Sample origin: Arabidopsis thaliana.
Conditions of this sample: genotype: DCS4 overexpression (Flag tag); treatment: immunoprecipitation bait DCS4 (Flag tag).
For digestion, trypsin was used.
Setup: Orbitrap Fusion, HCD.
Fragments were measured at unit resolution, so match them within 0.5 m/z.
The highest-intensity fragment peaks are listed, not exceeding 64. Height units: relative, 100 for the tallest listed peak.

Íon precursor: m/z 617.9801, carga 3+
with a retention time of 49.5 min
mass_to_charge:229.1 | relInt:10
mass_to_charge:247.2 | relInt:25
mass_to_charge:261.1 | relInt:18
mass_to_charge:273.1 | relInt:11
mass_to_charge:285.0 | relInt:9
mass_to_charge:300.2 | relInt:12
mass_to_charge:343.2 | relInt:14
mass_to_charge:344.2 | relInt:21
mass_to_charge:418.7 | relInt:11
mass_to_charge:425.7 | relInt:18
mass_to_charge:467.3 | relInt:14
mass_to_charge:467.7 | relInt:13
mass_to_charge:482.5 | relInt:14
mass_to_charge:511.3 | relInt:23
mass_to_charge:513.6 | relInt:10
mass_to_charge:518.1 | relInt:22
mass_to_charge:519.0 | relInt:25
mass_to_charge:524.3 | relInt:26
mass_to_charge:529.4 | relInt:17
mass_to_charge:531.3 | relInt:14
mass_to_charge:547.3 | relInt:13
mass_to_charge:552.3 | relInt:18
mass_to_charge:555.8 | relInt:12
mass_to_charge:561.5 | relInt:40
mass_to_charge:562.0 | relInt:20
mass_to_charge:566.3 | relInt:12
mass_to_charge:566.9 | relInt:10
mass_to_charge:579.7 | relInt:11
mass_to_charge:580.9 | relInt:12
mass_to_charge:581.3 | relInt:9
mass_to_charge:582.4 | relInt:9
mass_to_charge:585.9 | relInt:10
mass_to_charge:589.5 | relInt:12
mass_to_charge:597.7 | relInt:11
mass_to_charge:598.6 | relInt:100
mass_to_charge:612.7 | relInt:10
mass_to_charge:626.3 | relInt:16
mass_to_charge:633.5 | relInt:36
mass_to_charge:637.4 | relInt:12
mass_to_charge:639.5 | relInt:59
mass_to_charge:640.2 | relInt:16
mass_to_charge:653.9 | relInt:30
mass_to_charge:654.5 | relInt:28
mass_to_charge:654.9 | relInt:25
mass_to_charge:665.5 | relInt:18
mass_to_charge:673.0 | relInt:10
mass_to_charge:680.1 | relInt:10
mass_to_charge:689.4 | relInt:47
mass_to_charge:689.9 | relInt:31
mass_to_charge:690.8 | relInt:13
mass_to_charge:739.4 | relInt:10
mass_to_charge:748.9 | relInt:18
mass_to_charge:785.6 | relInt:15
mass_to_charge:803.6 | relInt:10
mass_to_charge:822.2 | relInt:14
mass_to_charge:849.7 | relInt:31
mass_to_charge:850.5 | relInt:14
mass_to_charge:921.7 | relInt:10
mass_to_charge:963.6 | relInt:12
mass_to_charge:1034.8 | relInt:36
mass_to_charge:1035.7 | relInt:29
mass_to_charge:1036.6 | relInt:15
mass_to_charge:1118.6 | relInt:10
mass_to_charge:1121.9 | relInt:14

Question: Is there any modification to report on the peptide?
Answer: Yes, as follows: oxidation on M2.

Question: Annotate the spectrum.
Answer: 247.2 = y2, 261.1 = b2, 344.2 = y3-H2O, 482.5 = b9^2, 511.3 = b4, 518.1 = b10^2, 561.5 = b11^2, 639.5 = b5, 653.9 = b13^2, 689.4 = b14^2, 803.6 = b16^2, 849.7 = b7, 850.5 = b7 iso1, 963.6 = b9, 1034.8 = b10, 1035.7 = b10 iso1

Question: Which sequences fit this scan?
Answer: IM[Oxidation]IHQPLGGASGQAIDVE (prob. 0.99)

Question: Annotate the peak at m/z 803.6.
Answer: Assignment for m/z 803.6: b16^2, i.e. the first 16 residues (IMIHQPLGGASGQAID), charge 2+.

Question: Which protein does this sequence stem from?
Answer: ATP-dependent Clp protease proteolytic subunit 4, chloroplastic (CLPP4, Q94B60), residues 180 to 197; the same sequence is also encoded elsewhere (other genes: 1).

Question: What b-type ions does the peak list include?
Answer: b2, b4, b5, b7, b9, b10, b11, b13, b14 and b16.

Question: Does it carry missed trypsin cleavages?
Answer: None were missed.